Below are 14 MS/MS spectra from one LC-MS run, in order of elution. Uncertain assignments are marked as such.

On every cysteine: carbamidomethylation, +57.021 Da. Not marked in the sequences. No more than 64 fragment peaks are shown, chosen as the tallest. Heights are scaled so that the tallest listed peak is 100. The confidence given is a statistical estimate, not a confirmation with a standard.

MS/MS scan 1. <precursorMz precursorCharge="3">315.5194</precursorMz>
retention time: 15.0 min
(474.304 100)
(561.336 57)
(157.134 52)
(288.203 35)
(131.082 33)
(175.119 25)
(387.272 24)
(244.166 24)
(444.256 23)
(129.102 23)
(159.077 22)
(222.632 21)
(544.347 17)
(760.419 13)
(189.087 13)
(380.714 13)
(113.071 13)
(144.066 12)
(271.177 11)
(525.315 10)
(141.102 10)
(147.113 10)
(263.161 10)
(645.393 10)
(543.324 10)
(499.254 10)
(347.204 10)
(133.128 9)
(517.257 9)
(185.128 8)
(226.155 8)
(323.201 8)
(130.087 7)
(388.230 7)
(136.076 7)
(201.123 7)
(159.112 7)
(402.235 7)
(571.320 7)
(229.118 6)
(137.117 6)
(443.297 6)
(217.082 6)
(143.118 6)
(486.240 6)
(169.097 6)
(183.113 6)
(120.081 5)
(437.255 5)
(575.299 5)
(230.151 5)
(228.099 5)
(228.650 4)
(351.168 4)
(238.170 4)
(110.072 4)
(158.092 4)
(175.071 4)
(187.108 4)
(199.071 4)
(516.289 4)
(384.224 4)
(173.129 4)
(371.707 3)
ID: ALDTTKAPK
Probability correct: 0.99
Close rivals: none
Error: +2.7 ppm
Assigned peaks: 147.11 y1, 244.17 y2, 443.30 y4, 544.35 y5, 645.39 y6, 323.20 y6 2+, 760.42 y7, 380.71 y7 2+, 437.26 y8 2+, 185.13 b2, 129.10 y1-H2O, 130.09 y1-NH3, 226.16 y2-H2O, 371.71 y7-H2O 2+, 157.13 a2, 402.24 int. TTKA

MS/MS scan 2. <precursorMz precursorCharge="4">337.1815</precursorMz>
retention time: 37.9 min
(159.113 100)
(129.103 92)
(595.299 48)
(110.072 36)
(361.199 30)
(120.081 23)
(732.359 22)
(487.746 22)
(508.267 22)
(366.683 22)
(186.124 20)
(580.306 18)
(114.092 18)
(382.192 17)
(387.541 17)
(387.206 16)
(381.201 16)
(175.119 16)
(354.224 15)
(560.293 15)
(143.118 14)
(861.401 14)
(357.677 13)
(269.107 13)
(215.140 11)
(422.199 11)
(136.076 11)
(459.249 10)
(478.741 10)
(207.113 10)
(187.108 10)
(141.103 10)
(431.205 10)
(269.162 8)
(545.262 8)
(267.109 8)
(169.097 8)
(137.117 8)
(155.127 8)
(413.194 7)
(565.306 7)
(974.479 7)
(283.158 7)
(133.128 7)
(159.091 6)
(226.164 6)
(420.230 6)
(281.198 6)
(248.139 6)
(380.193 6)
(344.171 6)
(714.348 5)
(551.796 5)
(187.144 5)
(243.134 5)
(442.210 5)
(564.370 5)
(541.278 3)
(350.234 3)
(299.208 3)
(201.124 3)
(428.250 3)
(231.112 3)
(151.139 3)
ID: SVGKIEHSFWR
Probability correct: 0.99
Close rivals: none
Error: +2.2 ppm
Assigned peaks: 175.12 y1, 361.20 y2, 508.27 y3, 595.30 y4, 732.36 y5, 366.68 y5 2+, 861.40 y6, 431.21 y6 2+, 974.48 y7, 487.75 y7 2+, 551.80 y8 2+, 580.31 y9 2+, 387.21 y9 3+, 420.23 y10 3+, 187.11 b2, 344.17 y2-NH3, 714.35 y5-H2O, 357.68 y5-H2O 2+, 422.20 y6-H2O 2+, 478.74 y7-H2O 2+, 169.10 b2-H2O, 159.11 a2, 186.12 int. GK, 215.14 int. IE-CO, 243.13 int. IE, 267.11 int. EH, 299.21 int. GKI, 380.19 int. IEH, 428.25 int. GKIE, 110.07 Imm-H, 120.08 Imm-F, 159.09 Imm-W, 387.54 y9 3+ 13C

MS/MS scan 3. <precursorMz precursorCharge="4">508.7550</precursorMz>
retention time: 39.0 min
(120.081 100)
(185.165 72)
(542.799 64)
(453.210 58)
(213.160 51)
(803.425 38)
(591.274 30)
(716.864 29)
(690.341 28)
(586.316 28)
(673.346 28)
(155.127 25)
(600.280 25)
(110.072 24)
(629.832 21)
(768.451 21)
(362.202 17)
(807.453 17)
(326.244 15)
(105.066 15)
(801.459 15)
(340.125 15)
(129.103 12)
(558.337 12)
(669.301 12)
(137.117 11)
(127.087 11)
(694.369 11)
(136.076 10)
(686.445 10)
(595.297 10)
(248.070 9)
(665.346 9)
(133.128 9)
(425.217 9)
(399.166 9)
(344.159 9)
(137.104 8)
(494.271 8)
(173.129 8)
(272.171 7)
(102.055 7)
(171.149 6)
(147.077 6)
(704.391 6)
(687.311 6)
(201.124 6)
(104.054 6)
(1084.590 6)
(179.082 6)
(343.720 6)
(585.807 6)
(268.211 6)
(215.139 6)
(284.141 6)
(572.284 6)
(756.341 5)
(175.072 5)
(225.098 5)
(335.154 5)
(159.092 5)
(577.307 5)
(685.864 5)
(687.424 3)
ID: HSDLFSSSSPWDKGTKPR
Probability correct: 0.99
Close rivals: none
Error: +4.9 ppm
Assigned peaks: 272.17 y2, 558.34 y5, 343.72 y6 2+, 801.46 y7, 494.27 y8 2+, 1084.59 y9, 542.80 y9 2+, 362.20 y9 3+, 586.32 y10 2+, 629.83 y11 2+, 673.35 y12 2+, 716.86 y13 2+, 225.10 b2, 340.13 b3, 453.21 b4, 600.28 b5, 687.31 b6, 344.16 b6 2+, 577.31 y10-H2O 2+, 669.30 b6-H2O, 335.15 b6-H2O 2+, 425.22 a4, 572.28 a5, 147.08 int. SS-CO, 175.07 int. SS, 284.14 int. PW, 399.17 int. PWD, 110.07 Imm-H, 120.08 Imm-F, 159.09 Imm-W

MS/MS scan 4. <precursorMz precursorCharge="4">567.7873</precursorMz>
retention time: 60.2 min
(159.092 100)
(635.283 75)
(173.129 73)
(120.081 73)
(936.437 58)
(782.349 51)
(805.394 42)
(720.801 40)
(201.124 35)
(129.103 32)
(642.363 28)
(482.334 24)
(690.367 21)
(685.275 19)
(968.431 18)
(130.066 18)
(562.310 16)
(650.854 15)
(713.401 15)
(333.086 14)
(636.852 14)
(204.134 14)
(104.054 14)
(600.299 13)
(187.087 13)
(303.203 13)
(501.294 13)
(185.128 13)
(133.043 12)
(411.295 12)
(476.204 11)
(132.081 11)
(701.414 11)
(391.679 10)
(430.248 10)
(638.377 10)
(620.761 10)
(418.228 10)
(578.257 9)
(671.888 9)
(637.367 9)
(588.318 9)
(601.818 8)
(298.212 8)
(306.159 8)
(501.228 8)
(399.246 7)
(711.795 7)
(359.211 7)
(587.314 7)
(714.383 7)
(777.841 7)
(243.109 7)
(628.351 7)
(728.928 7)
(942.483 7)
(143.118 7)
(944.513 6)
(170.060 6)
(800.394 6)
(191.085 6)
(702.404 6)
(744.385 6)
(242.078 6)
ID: KMVAASIKDGEAVWFGCDVGK
Probability correct: 0.99
Close rivals: none
Error: +5.4 ppm
Assigned peaks: 204.13 y2, 303.20 y3, 418.23 y4, 578.26 y5, 635.28 y6, 782.35 y7, 391.68 y7 2+, 968.43 y8, 359.21 b3, 430.25 b4, 588.32 b6, 650.85 b13 2+, 129.10 y1-H2O, 476.20 y8-NH3 2+, 173.13 int. SI-CO, 201.12 int. SI, 333.09 int. GCD, 104.05 Imm-M, 120.08 Imm-F, 133.04 Imm-C(cam), 159.09 Imm-W

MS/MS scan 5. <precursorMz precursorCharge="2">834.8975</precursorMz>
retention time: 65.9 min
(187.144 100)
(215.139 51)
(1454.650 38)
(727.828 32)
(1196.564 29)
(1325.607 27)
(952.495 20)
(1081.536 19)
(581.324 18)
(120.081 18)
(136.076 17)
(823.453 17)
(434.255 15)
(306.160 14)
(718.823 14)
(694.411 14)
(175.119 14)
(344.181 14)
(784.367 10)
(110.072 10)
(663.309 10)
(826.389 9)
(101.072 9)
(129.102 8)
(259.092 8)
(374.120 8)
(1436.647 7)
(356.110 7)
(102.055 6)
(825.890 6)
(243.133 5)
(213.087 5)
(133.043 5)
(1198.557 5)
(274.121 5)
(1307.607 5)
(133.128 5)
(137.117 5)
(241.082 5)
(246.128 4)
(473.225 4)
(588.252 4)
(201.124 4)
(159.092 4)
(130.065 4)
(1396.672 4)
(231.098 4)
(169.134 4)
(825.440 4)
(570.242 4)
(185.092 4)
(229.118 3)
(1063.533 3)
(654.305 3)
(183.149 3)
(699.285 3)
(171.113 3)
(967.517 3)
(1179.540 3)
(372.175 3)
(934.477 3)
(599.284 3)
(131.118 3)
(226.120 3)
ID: TLEEDEEELFKMR
Probability correct: 0.99
Close rivals: none
Error: +5.5 ppm
Assigned peaks: 175.12 y1, 306.16 y2, 434.26 y3, 581.32 y4, 694.41 y5, 823.45 y6, 952.50 y7, 1081.54 y8, 1196.56 y9, 1325.61 y10, 663.31 y10 2+, 1454.65 y11, 727.83 y11 2+, 784.37 y12 2+, 215.14 b2, 344.18 b3, 473.23 b4, 588.25 b5, 934.48 y7-H2O, 1063.53 y8-H2O, 1179.54 y9-NH3, 1307.61 y10-H2O, 654.31 y10-H2O 2+, 1436.65 y11-H2O, 718.82 y11-H2O 2+, 570.24 b5-H2O, 699.29 b6-H2O, 187.14 a2, 825.89 p-H2O 2+, 826.39 p-NH3 2+, 231.10 int. EE-CO, 241.08 int. EE-H2O, 243.13 int. LE, 259.09 int. EE, 356.11 int. EED-H2O, 372.18 int. LEE, 374.12 int. EED, 102.06 Imm-E, 120.08 Imm-F

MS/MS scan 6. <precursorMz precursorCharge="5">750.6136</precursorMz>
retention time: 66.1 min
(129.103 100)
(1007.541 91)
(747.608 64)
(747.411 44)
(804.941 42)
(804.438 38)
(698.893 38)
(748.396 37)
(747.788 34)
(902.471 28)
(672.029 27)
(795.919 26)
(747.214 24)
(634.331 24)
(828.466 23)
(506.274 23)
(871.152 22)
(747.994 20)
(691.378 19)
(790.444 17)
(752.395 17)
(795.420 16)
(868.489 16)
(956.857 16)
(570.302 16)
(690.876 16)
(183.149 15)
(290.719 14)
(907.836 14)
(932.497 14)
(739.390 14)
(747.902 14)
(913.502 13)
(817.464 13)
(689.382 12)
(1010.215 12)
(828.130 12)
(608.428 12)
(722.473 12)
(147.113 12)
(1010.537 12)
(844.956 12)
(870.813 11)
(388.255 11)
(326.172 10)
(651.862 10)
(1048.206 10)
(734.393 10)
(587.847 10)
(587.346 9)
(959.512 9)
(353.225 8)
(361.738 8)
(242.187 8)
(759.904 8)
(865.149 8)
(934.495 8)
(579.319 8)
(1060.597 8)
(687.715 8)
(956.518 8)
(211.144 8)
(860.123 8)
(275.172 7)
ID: KRIPINCEQQINLKPIDVATDEIKDKTAELQK
Probability correct: 0.99
Close rivals: none
Error: +3.3 ppm
Assigned peaks: 147.11 y1, 275.17 y2, 388.26 y3, 689.38 y6, 932.50 y8, 1060.60 y9, 587.35 y10 2+, 651.86 y11 2+, 759.90 y13 2+, 795.42 y14 2+, 844.96 y15 2+, 902.47 y16 2+, 1007.54 y18 2+, 672.03 y18 3+, 790.44 y21 3+, 828.13 y22 3+, 870.81 y23 3+, 913.50 y24 3+, 956.52 y25 3+, 608.43 b5, 722.47 b6, 361.74 b6 2+, 506.27 b8 2+, 570.30 b9 2+, 634.33 b10 2+, 690.88 b11 2+, 747.90 b12 2+, 804.44 b13 2+, 868.49 b14 2+, 579.32 b14 3+, 687.72 b17 3+, 129.10 y1-H2O, 353.23 b6-NH3 2+, 739.39 b12-NH3 2+, 795.92 b13-NH3 2+, 747.21 p-NH3 5+, 183.15 int. IP-CO, 211.14 int. IP, 242.19 int. LK, 326.17 int. PID, 587.85 y10 2+ 13C, 691.38 b11 2+ 13C, 747.41 p-NH3 5+ 13C, 747.61 p-NH3 5+ 13C2, 804.94 b13 2+ 13C, 828.47 y22 3+ 13C, 871.15 y23 3+ 13C, 956.86 y25 3+ 13C

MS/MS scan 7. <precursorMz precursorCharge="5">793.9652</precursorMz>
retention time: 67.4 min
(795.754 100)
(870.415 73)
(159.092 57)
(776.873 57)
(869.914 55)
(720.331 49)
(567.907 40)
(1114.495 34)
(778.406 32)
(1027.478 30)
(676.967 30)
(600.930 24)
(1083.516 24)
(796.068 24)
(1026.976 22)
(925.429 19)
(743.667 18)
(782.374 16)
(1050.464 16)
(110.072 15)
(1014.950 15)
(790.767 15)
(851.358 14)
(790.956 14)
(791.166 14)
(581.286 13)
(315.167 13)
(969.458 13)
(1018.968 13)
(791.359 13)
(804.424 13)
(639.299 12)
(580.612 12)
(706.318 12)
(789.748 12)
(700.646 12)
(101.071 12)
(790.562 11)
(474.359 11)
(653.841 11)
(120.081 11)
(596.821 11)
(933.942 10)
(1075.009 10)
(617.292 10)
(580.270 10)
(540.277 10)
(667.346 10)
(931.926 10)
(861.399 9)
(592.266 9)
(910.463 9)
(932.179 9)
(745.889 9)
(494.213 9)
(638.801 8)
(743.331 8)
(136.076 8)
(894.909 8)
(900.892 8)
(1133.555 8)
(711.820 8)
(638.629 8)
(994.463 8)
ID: SGVM(ox)SEKDHMVTMHDVLDAQWLYDNHKDESYLR
Probability correct: 0.70
Close rivals: SGVMSEKDHM(ox)VTMHDVLDAQWLYDNHKDESYLR, probability 0.10; SGVMSEKDHMVTM(ox)HDVLDAQWLYDNHKDESYLR, probability 0.10
Assigned peaks (first sequence): 667.35 y5, 782.37 y6, 910.46 y7, 581.29 y9 2+, 638.80 y10 2+, 720.33 y11 2+, 776.87 y12 2+, 869.91 y13 2+, 933.94 y14 2+, 969.46 y15 2+, 1026.98 y16 2+, 1083.52 y17 2+, 494.21 b9 2+, 851.36 b15 2+, 567.91 b15 3+, 900.89 b16 2+, 600.93 b16 3+, 638.63 b17 3+, 1014.95 b18 2+, 676.97 b18 3+, 1050.46 b19 2+, 700.65 b19 3+, 1114.50 b20 2+, 743.33 b20 3+, 711.82 y11-NH3 2+, 861.40 y13-NH3 2+, 925.43 y14-NH3 2+, 1075.01 y17-NH3 2+, 790.56 p-NH3 5+, 101.07 Imm-Q, 110.07 Imm-H, 136.08 Imm-Y, 159.09 Imm-W, 639.30 y10 2+ 13C, 743.67 b20 3+ 13C, 790.77 p-NH3 5+ 13C, 870.42 y13 2+ 13C, 1027.48 y16 2+ 13C

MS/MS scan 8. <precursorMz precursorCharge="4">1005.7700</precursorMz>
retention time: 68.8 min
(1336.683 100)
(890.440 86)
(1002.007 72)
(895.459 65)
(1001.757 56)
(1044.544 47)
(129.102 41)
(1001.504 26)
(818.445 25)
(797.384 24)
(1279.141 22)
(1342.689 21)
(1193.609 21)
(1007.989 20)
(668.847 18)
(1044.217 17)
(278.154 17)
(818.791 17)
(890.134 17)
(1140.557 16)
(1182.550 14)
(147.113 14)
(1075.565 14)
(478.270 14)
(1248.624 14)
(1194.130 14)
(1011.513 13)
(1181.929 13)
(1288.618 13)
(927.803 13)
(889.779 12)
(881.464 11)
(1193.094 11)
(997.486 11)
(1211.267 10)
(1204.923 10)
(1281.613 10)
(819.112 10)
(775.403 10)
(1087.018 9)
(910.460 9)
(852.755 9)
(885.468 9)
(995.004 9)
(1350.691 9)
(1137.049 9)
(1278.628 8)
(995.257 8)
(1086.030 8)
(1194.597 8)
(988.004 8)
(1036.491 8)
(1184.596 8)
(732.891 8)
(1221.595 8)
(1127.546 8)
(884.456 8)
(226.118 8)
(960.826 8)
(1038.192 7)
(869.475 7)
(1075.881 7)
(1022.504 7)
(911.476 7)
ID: NRYVLEDGPEEDRKEQIVTIGNKPVETIGFDSIMK
Probability correct: 0.90
Close rivals: none
Error: +4.9 ppm
Assigned peaks: 147.11 y1, 278.15 y2, 478.27 y4, 797.38 y7, 910.46 y8, 1011.51 y9, 1140.56 y10, 1336.68 y12, 668.85 y12 2+, 732.89 y13 2+, 1044.22 y28 3+, 775.40 b6, 890.44 b7, 1036.49 b17 2+, 1086.03 b18 2+, 1193.09 b20 2+, 1221.60 b21 2+, 1278.63 b22 2+, 852.76 b22 3+, 1342.69 b23 2+, 895.46 b23 3+, 927.80 b24 3+, 960.83 b25 3+, 129.10 y1-H2O, 1127.55 b19-H2O 2+, 1184.60 b20-NH3 2+, 1001.50 p-NH3 4+, 1001.76 p-NH3 4+ 13C, 1002.01 p-NH3 4+ 13C2, 1044.54 y28 3+ 13C

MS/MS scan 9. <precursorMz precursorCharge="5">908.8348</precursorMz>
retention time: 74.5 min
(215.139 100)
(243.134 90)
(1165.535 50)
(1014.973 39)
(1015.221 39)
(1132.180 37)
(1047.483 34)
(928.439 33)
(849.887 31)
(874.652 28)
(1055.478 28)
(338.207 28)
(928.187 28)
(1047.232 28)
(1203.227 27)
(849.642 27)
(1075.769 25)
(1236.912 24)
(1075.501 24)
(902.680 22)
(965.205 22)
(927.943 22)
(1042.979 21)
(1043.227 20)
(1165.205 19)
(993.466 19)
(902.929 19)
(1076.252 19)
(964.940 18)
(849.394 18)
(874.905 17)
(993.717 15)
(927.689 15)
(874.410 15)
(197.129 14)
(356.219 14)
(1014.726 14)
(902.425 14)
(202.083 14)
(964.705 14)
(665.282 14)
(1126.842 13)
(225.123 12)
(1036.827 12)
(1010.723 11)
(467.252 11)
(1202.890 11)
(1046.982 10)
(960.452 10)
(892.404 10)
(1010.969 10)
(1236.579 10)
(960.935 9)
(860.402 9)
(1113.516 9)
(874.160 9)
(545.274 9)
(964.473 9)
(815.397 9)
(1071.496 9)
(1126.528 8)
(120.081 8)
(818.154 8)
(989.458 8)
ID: ELLESNFTLVGDDGTNKEATSTGKLNQENEHIYNLWCSGR
Probability correct: 0.60
Close rivals: something else, probability 0.40
Assigned peaks: 665.28 y5, 892.40 y7, 1055.48 y8, 1132.18 y30 3+, 1165.21 y31 3+, 1202.89 y32 3+, 1236.58 y33 3+, 860.40 y38 5+, 243.13 b2, 356.22 b3, 874.41 y7-H2O, 225.12 b2-H2O, 338.21 b3-H2O, 467.25 b4-H2O, 815.40 b7-H2O, 215.14 a2, 120.08 Imm-F, 1165.54 y31 3+ 13C, 1203.23 y32 3+ 13C, 1236.91 y33 3+ 13C

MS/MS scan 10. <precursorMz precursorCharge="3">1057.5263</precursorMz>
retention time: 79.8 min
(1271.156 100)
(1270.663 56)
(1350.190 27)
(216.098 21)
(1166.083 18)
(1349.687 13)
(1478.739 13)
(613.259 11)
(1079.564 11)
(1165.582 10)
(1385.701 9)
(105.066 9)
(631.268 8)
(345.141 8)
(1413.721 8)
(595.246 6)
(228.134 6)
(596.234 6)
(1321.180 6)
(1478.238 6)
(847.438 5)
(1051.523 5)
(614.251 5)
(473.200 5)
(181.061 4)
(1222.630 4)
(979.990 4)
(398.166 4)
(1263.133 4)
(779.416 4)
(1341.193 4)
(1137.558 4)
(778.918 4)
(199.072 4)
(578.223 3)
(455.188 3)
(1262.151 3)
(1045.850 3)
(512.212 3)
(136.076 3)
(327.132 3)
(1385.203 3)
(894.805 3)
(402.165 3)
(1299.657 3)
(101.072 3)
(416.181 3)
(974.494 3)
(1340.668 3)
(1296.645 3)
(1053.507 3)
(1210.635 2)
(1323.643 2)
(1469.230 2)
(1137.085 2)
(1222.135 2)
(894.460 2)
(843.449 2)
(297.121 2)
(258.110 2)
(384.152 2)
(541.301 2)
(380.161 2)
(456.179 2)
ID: SQEGAGTPLGDSLCIQGGESLLEAQPRPFR
Probability correct: 0.90
Close rivals: none
Error: +3.4 ppm
Assigned peaks: 778.92 y14 2+, 1079.56 y19 2+, 1137.09 y20 2+, 1165.58 y21 2+, 1222.14 y22 2+, 1270.66 y23 2+, 1321.18 y24 2+, 1349.69 y25 2+, 1385.20 y26 2+, 1413.72 y27 2+, 1478.24 y28 2+, 216.10 b2, 345.14 b3, 402.17 b4, 473.20 b5, 631.27 b7, 1262.15 y23-NH3 2+, 1340.67 y25-H2O 2+, 1341.19 y25-NH3 2+, 1469.23 y28-H2O 2+, 199.07 b2-NH3, 327.13 b3-H2O, 384.15 b4-H2O, 455.19 b5-H2O, 456.18 b5-NH3, 512.21 b6-H2O, 613.26 b7-H2O, 614.25 b7-NH3, 1051.52 p-H2O 3+, 258.11 int. QE, 101.07 Imm-Q, 779.42 y14 2+ 13C, 1166.08 y21 2+ 13C, 1222.63 y22 2+ 13C, 1271.16 y23 2+ 13C, 1350.19 y25 2+ 13C, 1385.70 y26 2+ 13C, 1478.74 y28 2+ 13C

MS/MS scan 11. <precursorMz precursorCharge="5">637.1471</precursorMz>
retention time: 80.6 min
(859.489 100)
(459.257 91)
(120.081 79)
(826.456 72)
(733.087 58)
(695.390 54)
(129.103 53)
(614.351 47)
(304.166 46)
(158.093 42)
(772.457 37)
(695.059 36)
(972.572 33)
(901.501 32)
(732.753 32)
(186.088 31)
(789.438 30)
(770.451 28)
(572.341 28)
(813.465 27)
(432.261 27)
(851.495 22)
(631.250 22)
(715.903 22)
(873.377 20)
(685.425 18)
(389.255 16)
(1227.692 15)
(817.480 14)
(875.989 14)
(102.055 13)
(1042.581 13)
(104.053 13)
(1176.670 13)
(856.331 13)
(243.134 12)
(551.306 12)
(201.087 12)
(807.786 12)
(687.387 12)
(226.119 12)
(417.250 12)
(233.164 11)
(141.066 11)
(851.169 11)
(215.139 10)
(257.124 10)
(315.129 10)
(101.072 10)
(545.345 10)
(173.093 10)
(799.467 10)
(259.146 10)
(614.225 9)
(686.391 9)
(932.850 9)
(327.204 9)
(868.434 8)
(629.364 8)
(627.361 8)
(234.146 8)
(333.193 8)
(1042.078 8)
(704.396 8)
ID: NAAENMLEILGFKVPQAQPTKPALKSEEK
Probability correct: 0.90
Close rivals: none
Error: +4.3 ppm
Assigned peaks: 901.50 y8, 1227.69 y11, 614.35 y11 2+, 826.46 y15 2+, 551.31 y15 3+, 875.99 y16 2+, 1042.08 y19 2+, 695.06 y19 3+, 732.75 y20 3+, 770.45 y21 3+, 813.47 y22 3+, 932.85 y25 3+, 186.09 b2, 257.12 b3, 631.25 b6, 873.38 b8, 129.10 y1-H2O, 614.23 b6-NH3, 158.09 a2, 315.13 int. AEN, 327.20 int. PTK, 333.19 int. GFK, 432.26 int. GFKV, 101.07 Imm-Q, 102.06 Imm-E, 104.05 Imm-M, 120.08 Imm-F, 695.39 y19 3+ 13C, 733.09 y20 3+ 13C, 1042.58 y19 2+ 13C

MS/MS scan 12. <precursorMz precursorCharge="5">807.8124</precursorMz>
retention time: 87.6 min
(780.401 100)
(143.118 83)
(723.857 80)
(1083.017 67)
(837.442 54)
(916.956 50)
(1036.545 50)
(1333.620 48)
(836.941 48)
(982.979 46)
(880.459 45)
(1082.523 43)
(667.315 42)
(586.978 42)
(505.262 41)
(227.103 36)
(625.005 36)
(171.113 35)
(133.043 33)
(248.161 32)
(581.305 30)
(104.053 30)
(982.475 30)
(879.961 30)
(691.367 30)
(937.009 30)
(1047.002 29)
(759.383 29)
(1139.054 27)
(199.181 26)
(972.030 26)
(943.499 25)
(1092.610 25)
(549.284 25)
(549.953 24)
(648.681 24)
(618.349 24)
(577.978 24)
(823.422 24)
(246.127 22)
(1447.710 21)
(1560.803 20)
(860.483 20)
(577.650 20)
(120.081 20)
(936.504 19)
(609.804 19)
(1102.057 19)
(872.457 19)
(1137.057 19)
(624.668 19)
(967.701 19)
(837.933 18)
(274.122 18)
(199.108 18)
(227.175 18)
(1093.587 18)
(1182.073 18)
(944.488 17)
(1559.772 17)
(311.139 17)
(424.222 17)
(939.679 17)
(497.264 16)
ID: PEINTNHLDKQQVQLLAEMCILIDENDNKIGAETK
Probability correct: 0.99
Close rivals: none
Error: +4.1 ppm
Assigned peaks: 248.16 y2, 505.26 y5, 618.35 y6, 860.48 y8, 609.80 y11 2+, 1333.62 y12, 667.32 y12 2+, 723.86 y13 2+, 1559.77 y14, 780.40 y14 2+, 836.94 y15 2+, 916.96 y16 2+, 982.48 y17 2+, 1047.00 y18 2+, 1082.52 y19 2+, 1139.05 y20 2+, 227.10 b2, 759.38 b13 2+, 823.42 b14 2+, 549.28 b14 3+, 879.96 b15 2+, 586.98 b15 3+, 936.50 b16 2+, 624.67 b16 3+, 972.03 b17 2+, 1036.55 b18 2+, 691.37 b18 3+, 1102.06 b19 2+, 1182.07 b20 2+, 199.11 a2, 143.12 int. IG-CO, 171.11 int. IG, 199.18 int. LL-CO, 227.18 int. LL, 246.13 int. CI-CO, 274.12 int. CI, 104.05 Imm-M, 133.04 Imm-C(cam), 625.01 b16 3+ 13C, 837.44 y15 2+ 13C, 880.46 b15 2+ 13C, 937.01 b16 2+ 13C, 982.98 y17 2+ 13C, 1083.02 y19 2+ 13C

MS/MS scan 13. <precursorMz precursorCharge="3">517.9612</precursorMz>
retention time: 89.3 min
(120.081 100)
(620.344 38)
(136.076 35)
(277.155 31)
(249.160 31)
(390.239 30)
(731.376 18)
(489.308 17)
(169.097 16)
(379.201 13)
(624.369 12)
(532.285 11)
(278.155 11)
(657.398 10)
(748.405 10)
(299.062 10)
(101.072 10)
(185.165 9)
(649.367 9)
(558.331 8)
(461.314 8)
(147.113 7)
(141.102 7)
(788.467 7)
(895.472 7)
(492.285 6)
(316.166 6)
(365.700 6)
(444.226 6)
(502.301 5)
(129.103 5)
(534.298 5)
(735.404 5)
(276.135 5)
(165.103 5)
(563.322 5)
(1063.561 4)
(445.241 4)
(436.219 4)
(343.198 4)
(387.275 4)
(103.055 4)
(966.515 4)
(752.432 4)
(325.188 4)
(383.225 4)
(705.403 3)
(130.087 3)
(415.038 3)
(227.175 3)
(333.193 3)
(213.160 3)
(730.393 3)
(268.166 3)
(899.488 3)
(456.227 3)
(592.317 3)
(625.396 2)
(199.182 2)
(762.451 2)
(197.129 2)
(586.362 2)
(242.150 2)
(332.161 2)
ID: YLLVPAFQGALTMK
Probability correct: 0.99
Close rivals: none
Error: +5.6 ppm
Assigned peaks: 147.11 y1, 278.16 y2, 379.20 y3, 492.29 y4, 563.32 y5, 620.34 y6, 748.41 y7, 895.47 y8, 966.52 y9, 1063.56 y10, 532.29 y10 2+, 277.16 b2, 390.24 b3, 489.31 b4, 586.36 b5, 657.40 b6, 129.10 y1-H2O, 130.09 y1-NH3, 730.39 y7-H2O, 731.38 y7-NH3, 365.70 y7-H2O 2+, 249.16 a2, 461.31 a4, 141.10 int. PA-CO, 169.10 int. PA, 185.17 int. LV-CO, 197.13 int. VP, 199.18 int. LL-CO, 213.16 int. LV, 227.18 int. LL, 242.15 int. GAL, 268.17 int. VPA, 276.14 int. FQ, 316.17 int. PAF, 343.20 int. GALT, 444.23 int. PAFQ, 101.07 Imm-Q, 120.08 Imm-F, 136.08 Imm-Y

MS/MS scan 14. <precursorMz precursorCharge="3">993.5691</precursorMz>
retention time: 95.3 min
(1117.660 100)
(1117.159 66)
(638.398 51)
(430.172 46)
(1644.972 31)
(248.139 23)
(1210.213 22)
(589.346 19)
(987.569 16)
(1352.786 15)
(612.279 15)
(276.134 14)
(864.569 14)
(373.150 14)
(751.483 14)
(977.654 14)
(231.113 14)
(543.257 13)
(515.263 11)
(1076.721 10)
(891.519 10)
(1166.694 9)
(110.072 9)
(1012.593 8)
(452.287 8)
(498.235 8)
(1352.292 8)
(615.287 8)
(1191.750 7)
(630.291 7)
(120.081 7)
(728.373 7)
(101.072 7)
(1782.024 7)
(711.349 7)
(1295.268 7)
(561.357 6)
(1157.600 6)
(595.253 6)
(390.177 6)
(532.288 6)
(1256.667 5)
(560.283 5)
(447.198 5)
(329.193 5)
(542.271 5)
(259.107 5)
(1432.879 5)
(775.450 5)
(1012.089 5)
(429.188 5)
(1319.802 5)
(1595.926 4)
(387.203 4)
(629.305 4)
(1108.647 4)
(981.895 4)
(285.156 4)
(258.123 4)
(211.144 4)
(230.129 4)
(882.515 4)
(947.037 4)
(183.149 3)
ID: QFNGLSVPILQHPDLQDVLLIPVIGPR
Probability correct: 0.99
Close rivals: none
Error: +3.4 ppm
Assigned peaks: 329.19 y3, 638.40 y6, 751.48 y7, 864.57 y8, 977.65 y9, 1076.72 y10, 1191.75 y11, 1319.80 y12, 1432.88 y13, 1644.97 y15, 1782.02 y16, 891.52 y16 2+, 1012.09 y18 2+, 1117.16 y20 2+, 1166.69 y21 2+, 1210.21 y22 2+, 1295.27 y24 2+, 1352.29 y25 2+, 276.13 b2, 390.18 b3, 447.20 b4, 560.28 b5, 882.52 y16-H2O 2+, 947.04 y17-NH3 2+, 1108.65 y20-NH3 2+, 258.12 b2-H2O, 259.11 b2-NH3, 373.15 b3-NH3, 429.19 b4-H2O, 430.17 b4-NH3, 542.27 b5-H2O, 543.26 b5-NH3, 629.31 b6-H2O, 630.29 b6-NH3, 728.37 b7-H2O, 101.07 a1, 248.14 a2, 532.29 a5, 987.57 p-H2O 3+, 183.15 int. PI-CO, 211.14 int. PI, 285.16 int. NGL, 452.29 int. PILQ, 589.35 int. PILQH, 110.07 Imm-H, 120.08 Imm-F, 1012.59 y18 2+ 13C, 1117.66 y20 2+ 13C, 1352.79 y25 2+ 13C

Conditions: The specimen is from Homo sapiens. Experimental condition: extract: whole proteome; method: triplex SILAC (light/medium/heavy), basic reversed-phase fractionation, Q Exactive; silac mix: light DMSO, medium lenalidomide 1 uM, heavy lenalidomide 10 uM; fraction: 11. The digesting enzyme was trypsin. For these spectra the fragmentation method was HCD.